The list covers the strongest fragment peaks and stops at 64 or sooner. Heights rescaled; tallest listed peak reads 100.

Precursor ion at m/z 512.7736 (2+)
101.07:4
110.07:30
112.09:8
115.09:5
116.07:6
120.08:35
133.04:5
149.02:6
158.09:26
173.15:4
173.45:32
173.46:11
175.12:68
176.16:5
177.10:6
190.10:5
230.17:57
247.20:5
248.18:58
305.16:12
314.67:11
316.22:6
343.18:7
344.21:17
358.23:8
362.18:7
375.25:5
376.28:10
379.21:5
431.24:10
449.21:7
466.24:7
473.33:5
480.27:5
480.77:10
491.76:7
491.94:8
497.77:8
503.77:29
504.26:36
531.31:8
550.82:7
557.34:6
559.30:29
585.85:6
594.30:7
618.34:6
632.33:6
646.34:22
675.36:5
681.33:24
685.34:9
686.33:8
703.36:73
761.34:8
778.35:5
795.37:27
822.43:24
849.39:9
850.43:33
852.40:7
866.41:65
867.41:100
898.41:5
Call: [+229.1629]-NSQSGFR
Posterior probability: 0.99
Modified residues: a TMT 6/10/11-plex tag on the N-terminus; Precursor mass error: +2.5 ppm; Backbone bonds with an ion: 6 of 6; From protein: 85/88 kDa calcium-independent phospholipase A2 (PLA2G6, O60733); Protein positions: 64-70; Measured neutral mass: 1023.533 Da
Peak labels: {"y1+ +R": 175.12, "y3+ +GF": 379.21, "y4+ +S": 466.24, "y5+ +Q": 594.30, "y6+ +S": 681.33, "b1+ +[+229.1629]-N": 344.21, "b2+ +S": 431.24, "b3+ +Q": 559.30, "b4+ +S": 646.34, "b5+ +G": 703.36, "b6+ +F": 850.43, "y1-NH3+": 158.09, "y2-NH3+": 305.16, "y3-NH3+": 362.18, "y4-NH3+": 449.21, "b5-H2O+": 685.34, "b5-NH3+": 686.33, "a1+": 316.22, "a3+": 531.31, "a4+": 618.34, "a5+": 675.36, "a6+": 822.43, "p-H2O++": 503.77, "p-NH3++": 504.26, "imm. Q": 101.07, "imm. R-NH3": 112.09, "imm. F": 120.08, "tag ion": 230.17}

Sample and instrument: Material from Homo sapiens was analysed. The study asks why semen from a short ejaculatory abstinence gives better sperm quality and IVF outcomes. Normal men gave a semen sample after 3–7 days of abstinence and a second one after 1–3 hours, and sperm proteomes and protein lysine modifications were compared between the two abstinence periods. Proteins were cut into peptides with trypsin. Fragmentation was carried out by HCD, with Orbitrap Fusion as the instrument.